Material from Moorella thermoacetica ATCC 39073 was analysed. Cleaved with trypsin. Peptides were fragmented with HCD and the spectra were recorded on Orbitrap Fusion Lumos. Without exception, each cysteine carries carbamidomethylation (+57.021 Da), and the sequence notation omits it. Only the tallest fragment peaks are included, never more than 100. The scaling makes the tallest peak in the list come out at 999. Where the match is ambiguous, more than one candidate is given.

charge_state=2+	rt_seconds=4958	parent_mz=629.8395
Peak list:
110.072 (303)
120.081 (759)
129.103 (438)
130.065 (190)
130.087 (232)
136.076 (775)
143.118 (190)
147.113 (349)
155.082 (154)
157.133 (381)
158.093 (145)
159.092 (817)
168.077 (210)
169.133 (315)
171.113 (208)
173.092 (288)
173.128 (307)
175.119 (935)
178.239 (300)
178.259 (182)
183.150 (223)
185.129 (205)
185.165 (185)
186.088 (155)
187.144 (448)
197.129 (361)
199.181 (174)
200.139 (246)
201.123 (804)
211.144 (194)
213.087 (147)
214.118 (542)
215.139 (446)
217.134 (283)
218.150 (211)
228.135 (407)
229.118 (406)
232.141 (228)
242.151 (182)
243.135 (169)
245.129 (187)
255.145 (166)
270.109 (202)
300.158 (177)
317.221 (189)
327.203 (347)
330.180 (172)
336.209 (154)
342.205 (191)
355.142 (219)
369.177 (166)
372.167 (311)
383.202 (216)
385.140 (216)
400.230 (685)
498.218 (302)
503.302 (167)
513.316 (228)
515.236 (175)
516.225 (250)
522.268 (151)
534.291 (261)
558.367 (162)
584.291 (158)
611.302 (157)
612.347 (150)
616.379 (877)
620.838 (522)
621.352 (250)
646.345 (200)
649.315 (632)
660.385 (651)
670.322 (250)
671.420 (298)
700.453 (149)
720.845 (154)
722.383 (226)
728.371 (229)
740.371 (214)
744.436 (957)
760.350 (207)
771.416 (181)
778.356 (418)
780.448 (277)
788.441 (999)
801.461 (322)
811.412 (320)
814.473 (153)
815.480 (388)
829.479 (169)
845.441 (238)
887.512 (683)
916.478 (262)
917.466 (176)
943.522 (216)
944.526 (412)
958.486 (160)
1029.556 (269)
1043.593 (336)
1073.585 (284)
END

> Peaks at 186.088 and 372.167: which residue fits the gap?
A residue mass of 186.079, that of tryptophan (W), matches the observed gap of 186.079.

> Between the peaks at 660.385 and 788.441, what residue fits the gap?
Gap 128.056: glutamine (Q), residue mass 128.059.

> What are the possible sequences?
{"QGWVQFLPQR": 0.99}

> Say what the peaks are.
imm F at 120.081 | a2 at 158.093 | imm W at 159.092 | b2-H2O at 168.077 | y1 at 175.119 | b2 at 186.088 | b3-NH3 at 355.142 | b3 at 372.167 | y3-NH3 at 383.202 | y3 at 400.230 | y4 at 513.316 | prec-H2O^2+ at 620.838 | y5 at 660.385 | y6-NH3 at 771.416 | y6 at 788.441 | y7 at 887.512 | y8 at 1073.585

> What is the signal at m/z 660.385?
The peak at m/z 660.385 belongs to y5, i.e. the last 5 residues (FLPQR), charge 1+.

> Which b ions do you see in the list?
b2 and b3.

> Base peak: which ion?
m/z: 788.441 | Ion: y6 | Description: the last 6 residues (QFLPQR), charge 1+

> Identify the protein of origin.
16S rRNA (cytosine(967)-C(5))-methyltransferase (Moth_0900, Q2RK22), residues 432 to 441 (other genes whose proteins hold it: 1).